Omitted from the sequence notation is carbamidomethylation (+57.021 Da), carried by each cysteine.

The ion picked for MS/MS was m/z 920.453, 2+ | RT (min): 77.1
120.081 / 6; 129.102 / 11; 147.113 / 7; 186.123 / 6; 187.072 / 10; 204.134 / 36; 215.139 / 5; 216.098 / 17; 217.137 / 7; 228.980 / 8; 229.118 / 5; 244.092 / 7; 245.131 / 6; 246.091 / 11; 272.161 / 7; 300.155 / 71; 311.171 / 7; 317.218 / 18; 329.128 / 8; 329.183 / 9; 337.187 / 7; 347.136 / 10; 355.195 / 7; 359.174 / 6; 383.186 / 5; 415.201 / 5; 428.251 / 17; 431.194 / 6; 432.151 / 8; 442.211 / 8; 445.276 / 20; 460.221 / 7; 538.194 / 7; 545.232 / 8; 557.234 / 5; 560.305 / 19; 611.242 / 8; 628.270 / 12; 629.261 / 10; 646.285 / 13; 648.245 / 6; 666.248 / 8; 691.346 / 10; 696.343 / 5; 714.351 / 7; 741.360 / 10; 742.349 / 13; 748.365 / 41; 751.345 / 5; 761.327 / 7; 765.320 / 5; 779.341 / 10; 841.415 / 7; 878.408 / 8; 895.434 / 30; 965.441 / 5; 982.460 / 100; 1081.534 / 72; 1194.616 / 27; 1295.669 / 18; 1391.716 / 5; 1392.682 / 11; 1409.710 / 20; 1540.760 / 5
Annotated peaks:
mz,ion
147.113,y(1) +K
204.134,y(2) +G
317.218,y(3) +I
445.276,y(4) +Q
560.305,y(5) +D
691.346,y(6) +M
748.365,y(7) +G
895.434,y(8) +F
982.460,y(9) +S
1081.534,y(10) +V
1194.616,y(11) +L
1295.669,y(12) +T
1409.710,y(13) +N
1540.760,y(14) +M
187.072,b(2) +AD
300.155,b(3) +L
431.194,b(4) +M
545.232,b(5) +N
646.285,b(6) +T
129.102,y(1)-18
186.123,y(2)-18
428.251,y(4)-17
878.408,y(8)-17
965.441,y(9)-17
1392.682,y(13)-17
628.270,b(6)-18
629.261,b(6)-17
741.360,b(7)-18
742.349,b(7)-17
841.415,b(8)-17
272.161,a(3)
215.139,int TL
216.098,int NT
217.137,int LM-28
229.118,int DL
244.092,int DQ
245.131,int LM
246.091,int MN
311.171,int NTL-18
329.128,int MNT-18
329.183,int NTL
347.136,int MNT
359.174,int LMN
432.151,int GMDQ
460.221,int LMNT
120.081,imm F
Proposed sequence: ADLMNTLVSFGMDQIGK
Certainty: secure
Next best: none close
Modifications: none
Formula: C79H130N20O26S2
Backbone bonds with an ion: 15 of 16
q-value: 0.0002
Observed mass: 1838.891 Da
Residues the ladder does not order: A1-D2

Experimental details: Sample details: organism: Metallosphaera javensis and Candidatus Micrarchaeota ARM-1; material: whole cells; treatment: co-culture with symbiont ARM-1. The protease used was trypsin. The spectra come from Orbitrap Exploris 480, and fragmentation was by HCD.